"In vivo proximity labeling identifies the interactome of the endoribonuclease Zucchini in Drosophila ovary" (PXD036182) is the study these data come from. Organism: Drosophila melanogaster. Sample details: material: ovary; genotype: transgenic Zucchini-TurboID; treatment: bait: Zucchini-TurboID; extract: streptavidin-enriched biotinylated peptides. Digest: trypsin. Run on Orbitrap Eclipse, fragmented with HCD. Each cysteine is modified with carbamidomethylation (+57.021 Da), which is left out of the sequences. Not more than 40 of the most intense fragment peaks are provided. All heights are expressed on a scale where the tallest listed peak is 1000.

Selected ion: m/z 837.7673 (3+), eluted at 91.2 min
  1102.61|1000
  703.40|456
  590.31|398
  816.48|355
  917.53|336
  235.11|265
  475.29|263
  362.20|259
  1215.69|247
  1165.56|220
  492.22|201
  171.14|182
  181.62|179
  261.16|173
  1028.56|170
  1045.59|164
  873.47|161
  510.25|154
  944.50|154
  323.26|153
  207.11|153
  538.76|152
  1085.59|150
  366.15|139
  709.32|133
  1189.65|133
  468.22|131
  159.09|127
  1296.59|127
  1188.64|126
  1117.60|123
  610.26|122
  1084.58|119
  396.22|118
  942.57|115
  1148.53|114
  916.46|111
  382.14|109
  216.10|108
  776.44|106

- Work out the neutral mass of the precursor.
  The calculation (m/z − 1.00728) × 3 returns 2510.280 Da.

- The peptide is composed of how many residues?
  Its length is 23 residues.

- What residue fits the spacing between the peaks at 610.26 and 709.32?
  Observed 99.06, residue mass 99.07, matched to valine (V).

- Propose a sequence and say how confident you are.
  YAM[Oxidation]LDVLNTGAMIGQTLIDLTNK
Reliability: 0.99

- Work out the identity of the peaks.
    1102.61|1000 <y10>
  703.40|456 <y6>
  590.31|398 <y5>
  816.48|355 <y7>
  917.53|336 <y8>
  235.11|265 <b2>
  475.29|263 <y4>
  362.20|259 <y3>
  1215.69|247 <y11>
  1165.56|220 <b11>
  492.22|201 <none>
  171.14|182 <none>
  181.62|179 <none>
  261.16|173 <y2>
  1028.56|170 <y9-NH3>
  1045.59|164 <y9>
  873.47|161 <none>
  510.25|154 <none>
  944.50|154 <none>
  323.26|153 <none>
  207.11|153 <a2>
  538.76|152 <none>
  1085.59|150 <y10-NH3>
  366.15|139 <none>
  709.32|133 <b6>
  1189.65|133 <none>
  468.22|131 <none>
  159.09|127 <none>
  1296.59|127 <b12>
  1188.64|126 <none>
  1117.60|123 <none>
  610.26|122 <b5>
  1084.58|119 <none>
  396.22|118 <none>
  942.57|115 <none>
  1148.53|114 <b11-NH3>
  916.46|111 <none>
  382.14|109 <b3>
  216.10|108 <internal NT>
  776.44|106 <none>

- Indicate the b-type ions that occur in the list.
  b2, b3, b5, b6, b11 and b12.

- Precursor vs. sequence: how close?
  The error is +1.6 ppm, given a calculated m/z of 837.7660.

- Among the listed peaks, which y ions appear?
  y2, y3, y4, y5, y6, y7, y8, y9, y10 and y11.